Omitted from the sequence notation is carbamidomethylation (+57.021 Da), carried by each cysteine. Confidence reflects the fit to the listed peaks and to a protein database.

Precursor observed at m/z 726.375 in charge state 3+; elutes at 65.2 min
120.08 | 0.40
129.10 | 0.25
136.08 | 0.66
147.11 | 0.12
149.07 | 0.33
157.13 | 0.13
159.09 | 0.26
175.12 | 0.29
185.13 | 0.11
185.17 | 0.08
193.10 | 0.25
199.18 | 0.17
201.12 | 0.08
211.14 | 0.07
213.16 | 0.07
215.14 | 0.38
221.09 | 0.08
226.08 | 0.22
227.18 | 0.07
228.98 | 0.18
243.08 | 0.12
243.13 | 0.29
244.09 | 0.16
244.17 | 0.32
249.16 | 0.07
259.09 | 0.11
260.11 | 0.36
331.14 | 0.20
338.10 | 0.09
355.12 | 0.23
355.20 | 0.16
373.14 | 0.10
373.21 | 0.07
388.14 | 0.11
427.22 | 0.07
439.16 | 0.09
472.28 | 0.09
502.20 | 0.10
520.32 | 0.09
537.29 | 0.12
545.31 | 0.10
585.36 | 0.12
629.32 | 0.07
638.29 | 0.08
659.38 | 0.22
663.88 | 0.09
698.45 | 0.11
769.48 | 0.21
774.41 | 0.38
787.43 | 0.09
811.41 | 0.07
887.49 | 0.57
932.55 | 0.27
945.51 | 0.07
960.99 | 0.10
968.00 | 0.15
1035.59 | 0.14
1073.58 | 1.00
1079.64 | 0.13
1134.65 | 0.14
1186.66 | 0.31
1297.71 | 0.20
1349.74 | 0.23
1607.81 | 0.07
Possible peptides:
  IESGQDLHYVTSDLVFVVR (75%)
  something unlisted (25%)
Precursor neutral mass: 2176.103 Da
Peak labels: 175.12 is y1 | 520.32 is y4 | 1134.65 is y10 | 1297.71 is y11 | 968.00 is y17(2+) | 243.13 is b2 | 215.14 is a2 | 120.08 is imm(F) | 136.08 is imm(Y)

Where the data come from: Enzyme: trypsin. MS/MS on Orbitrap Exploris 480, fragmentation by HCD.